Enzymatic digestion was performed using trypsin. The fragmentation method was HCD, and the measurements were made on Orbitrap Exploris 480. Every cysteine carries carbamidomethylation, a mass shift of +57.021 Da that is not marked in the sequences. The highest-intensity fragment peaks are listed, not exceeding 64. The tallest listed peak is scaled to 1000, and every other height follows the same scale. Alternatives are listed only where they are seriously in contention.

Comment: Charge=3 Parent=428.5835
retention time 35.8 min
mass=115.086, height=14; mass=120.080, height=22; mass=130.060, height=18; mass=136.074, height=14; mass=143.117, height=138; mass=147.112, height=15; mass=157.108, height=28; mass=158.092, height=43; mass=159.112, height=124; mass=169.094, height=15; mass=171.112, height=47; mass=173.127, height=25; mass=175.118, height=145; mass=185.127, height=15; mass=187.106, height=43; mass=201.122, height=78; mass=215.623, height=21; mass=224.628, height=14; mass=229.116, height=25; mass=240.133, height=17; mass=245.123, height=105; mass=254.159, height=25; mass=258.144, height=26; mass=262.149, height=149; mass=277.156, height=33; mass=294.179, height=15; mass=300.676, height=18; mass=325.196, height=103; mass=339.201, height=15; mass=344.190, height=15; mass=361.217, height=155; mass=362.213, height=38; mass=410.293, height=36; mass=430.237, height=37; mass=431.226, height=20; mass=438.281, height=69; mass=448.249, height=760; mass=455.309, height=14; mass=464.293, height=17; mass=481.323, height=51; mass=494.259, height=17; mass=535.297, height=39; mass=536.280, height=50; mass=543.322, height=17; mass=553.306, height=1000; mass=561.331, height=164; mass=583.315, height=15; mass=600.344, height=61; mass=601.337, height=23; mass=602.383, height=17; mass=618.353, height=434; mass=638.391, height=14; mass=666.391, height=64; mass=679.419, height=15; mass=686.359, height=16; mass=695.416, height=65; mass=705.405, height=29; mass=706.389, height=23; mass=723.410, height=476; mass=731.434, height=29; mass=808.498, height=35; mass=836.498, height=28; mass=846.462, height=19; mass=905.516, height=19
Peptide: RPAIDIGLSVSR (99%)
Chemical formula: C55H98N18O17
Calculated mass: 1282.7357 Da
Mass error: -5.5 ppm
Intensity explained: 93%
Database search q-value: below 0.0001
Precursor neutral mass: 1282.729 Da
Order not shown by the fragments: R1-P2
Fragment assignments: 143.117 int. IG-CO, 157.108 y1-H2O, 158.092 y1-NH3, 159.112 int. SV-CO, 169.094 int. PA, 171.112 int. IG, 173.127 int. LS-CO, 175.118 y1, 185.127 int. AI, 187.106 int. SV, 201.122 int. LS, 215.623 y4-H2O(2+), 224.628 y4(2+), 229.116 int. ID, 240.133 int. GLS-H2O, 245.123 y2-NH3, 254.159 b2, 258.144 int. GLS, 262.149 y2, 277.156 b5(2+), 300.676 y6-H2O(2+), 325.196 b3, 344.190 y3-NH3, 361.217 y3, 430.237 y4-H2O, 431.226 y4-NH3, 438.281 b4, 448.249 y4, 535.297 b5-H2O, 536.280 b5-NH3, 543.322 y5-H2O, 553.306 b5, 561.331 y5, 600.344 y6-H2O, 618.353 y6, 638.391 a6, 666.391 b6, 695.416 a7, 705.405 b7-H2O, 706.389 b7-NH3, 723.410 b7, 731.434 y7, 808.498 a8, 836.498 b8, 846.462 y8, 905.516 b9-H2O